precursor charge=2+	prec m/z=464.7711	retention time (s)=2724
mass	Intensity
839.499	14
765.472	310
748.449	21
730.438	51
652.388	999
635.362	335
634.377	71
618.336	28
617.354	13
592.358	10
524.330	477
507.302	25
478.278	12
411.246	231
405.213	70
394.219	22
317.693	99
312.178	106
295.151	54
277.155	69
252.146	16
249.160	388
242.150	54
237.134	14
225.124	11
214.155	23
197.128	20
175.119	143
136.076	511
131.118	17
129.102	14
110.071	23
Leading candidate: YLQIVHR, probability 0.99
Modifications: none | Elemental formula: C43H69N13O10 | Intensity explained: 91% | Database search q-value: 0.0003 | Observed mass: 927.528 Da
What each peak is: 110.071: imm(H), 136.076: imm(Y), 175.119: y1, 214.155: int LQ-CO, 237.134: int VH, 242.150: int LQ, 249.160: a2, 277.155: b2, 295.151: y2-NH3, 312.178: y2, 394.219: y3-NH3, 405.213: b3, 411.246: y3, 478.278: int QIVH, 507.302: y4-NH3, 524.330: y4, 635.362: y5-NH3, 652.388: y5, 748.449: y6-NH3, 765.472: y6

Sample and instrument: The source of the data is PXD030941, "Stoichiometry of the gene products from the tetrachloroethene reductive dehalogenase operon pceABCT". The digesting enzyme was trypsin. What were the spectra measured on? Orbitrap Exploris 480.